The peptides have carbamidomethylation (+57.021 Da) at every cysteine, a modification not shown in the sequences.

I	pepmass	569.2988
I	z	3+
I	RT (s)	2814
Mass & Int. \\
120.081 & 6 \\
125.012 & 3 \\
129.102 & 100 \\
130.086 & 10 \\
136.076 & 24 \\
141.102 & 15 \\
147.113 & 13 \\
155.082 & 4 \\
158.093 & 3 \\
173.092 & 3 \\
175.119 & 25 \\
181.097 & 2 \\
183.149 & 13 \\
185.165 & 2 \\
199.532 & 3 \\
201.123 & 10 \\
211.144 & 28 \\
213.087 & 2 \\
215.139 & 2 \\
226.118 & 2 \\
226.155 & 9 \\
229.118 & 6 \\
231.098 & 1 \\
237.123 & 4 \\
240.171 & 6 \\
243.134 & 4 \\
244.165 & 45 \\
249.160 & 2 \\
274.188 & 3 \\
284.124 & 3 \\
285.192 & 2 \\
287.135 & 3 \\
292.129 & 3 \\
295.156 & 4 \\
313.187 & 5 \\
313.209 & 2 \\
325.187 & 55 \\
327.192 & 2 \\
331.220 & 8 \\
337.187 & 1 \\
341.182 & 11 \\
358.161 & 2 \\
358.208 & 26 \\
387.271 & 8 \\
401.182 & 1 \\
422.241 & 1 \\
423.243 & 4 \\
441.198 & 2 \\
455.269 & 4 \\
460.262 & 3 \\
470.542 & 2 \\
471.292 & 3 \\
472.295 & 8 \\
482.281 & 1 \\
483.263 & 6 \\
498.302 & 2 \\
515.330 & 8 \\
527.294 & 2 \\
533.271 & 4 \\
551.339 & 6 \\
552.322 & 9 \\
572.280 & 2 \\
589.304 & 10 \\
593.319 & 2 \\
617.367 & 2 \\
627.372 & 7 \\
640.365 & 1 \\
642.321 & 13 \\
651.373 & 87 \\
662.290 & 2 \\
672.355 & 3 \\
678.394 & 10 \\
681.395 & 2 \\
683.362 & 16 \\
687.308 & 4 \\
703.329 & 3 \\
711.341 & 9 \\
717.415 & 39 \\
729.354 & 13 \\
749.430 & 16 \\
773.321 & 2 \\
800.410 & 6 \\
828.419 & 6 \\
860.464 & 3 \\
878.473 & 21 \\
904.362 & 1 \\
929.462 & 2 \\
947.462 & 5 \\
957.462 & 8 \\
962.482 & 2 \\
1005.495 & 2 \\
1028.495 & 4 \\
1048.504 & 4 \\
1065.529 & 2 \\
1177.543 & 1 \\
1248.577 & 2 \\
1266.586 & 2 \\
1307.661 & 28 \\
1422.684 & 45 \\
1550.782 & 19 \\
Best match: ERLQDSVEAYQLVR (firm, 98%)
PTMs: none
Formula: C73H120N22O25
Calculated monoisotopic mass: 1704.8795 Da
Mass error: -2.9 ppm
Explained intensity: 22%
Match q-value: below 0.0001
Protein match: Spectrin alpha chain (A0A5K4F8H0)
Taxon: Schistosoma mansoni
Order not fixed by the main ion series: E1-L3
Annotated peaks: [(175.119, "y1"), (274.188, "y2"), (387.271, "y3"), (515.330, "y4"), (678.394, "y5"), (749.430, "y6"), (878.473, "y7"), (1307.661, "y11"), (527.294, "b4"), (642.321, "b5"), (729.354, "b6"), (828.419, "b7"), (957.462, "b8"), (1028.495, "b9"), (158.093, "y1-17"), (498.302, "y4-17"), (860.464, "y7-18"), (711.341, "b6-18"), (136.076, "Imm-Y")]

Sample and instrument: organism=Schistosoma mansoni. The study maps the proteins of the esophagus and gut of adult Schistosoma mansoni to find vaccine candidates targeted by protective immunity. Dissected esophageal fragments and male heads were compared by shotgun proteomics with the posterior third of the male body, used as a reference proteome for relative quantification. Conditions of this sample: material: esophageal fragment; time: adult, 45 days after mouse infection. enzyme=trypsin.